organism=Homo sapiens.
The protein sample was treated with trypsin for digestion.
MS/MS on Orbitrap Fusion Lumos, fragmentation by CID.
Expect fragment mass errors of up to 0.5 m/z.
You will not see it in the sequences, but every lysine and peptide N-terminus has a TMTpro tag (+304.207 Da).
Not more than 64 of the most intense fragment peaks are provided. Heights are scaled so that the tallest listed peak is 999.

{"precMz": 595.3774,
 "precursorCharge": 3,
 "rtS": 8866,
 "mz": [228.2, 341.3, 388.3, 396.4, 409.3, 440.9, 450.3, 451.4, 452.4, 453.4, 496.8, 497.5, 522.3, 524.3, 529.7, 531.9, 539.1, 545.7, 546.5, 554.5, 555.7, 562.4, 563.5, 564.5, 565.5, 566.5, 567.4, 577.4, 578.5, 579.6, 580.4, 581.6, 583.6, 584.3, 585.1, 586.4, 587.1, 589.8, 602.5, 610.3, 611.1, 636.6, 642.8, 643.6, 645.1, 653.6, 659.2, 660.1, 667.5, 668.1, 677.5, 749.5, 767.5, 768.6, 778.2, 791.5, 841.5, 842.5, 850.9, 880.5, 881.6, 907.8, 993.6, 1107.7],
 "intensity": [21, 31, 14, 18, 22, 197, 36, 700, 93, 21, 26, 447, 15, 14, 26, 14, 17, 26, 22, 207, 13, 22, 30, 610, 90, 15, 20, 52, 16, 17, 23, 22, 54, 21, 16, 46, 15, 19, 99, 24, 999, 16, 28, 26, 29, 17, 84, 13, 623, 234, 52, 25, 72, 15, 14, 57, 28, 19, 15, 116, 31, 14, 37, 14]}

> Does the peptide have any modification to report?
None to report.

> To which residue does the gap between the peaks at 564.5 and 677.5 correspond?
The spacing comes out at 113.0. That corresponds to leucine or isoleucine (L/I), residue mass 113.1.

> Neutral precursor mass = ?
1783.110 Da [(m/z − 1.00728) × 3].

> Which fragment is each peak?
451.4 = y1 | 564.5 = y2 | 677.5 = y3 | 791.5 = y4 | 567.4 = b2 | 767.5 = b4 | 880.5 = b5 | 440.9 = b5++ | 993.6 = b6 | 497.5 = b6++ | 1107.7 = b7 | 554.5 = b7++ | 611.1 = b8++ | 667.5 = b9++ | 749.5 = b4-H2O | 452.4 = y1 13C | 565.5 = y2 13C | 768.6 = b4 13C | 881.6 = b5 13C

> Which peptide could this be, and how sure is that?
DFSILINLIK
Posterior probability: 99%
Other candidates: nothing close

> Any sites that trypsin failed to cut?
None present.

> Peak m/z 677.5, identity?
That's y3 at m/z 677.5, in other words the last 3 residues (LIK), charge 1+.

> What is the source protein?
Fanconi anemia group D2 protein (FANCD2, Q9BXW9), residues 1274 to 1283.

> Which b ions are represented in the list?
b2, b4, b5, b6, b7, b8 and b9.